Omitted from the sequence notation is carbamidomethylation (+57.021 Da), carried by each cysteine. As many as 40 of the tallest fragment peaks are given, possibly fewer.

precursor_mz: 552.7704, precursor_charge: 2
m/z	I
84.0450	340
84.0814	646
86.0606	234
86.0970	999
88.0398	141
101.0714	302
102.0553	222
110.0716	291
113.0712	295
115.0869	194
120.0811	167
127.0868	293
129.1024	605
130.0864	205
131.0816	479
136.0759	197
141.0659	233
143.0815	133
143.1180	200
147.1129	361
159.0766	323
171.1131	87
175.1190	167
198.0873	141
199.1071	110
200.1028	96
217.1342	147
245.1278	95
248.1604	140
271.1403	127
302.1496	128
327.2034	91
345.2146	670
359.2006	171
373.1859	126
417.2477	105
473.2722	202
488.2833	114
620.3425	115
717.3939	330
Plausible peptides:
#1 GTGGDPFGAPTK [99%]
Chemical formula: C48H73N13O17 | Intensity explained: 53% | Cleavages seen: 7 of 11 | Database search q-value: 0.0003 | Measured neutral mass: 1103.526 Da | Residues whose order the peaks leave open: G1-T2, G3-D5, G8-A9
Ion assignments:
345.2146 y3
84.0814 immonium K-NH3
129.1024 y1-H2O
131.0816 a2
147.1129 y1
717.3939 y7
159.0766 b2
141.0659 b2-H2O
130.0864 y1-NH3
473.2722 y5
359.2006 y7++
120.0811 immonium F
198.0873 b3-H2O
88.0398 immonium D
248.1604 y2
302.1496 PFG internal
373.1859 PFGA internal
620.3425 y6
327.2034 y3-H2O

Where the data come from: Digestion was done with trypsin. The fragments were produced by HCD.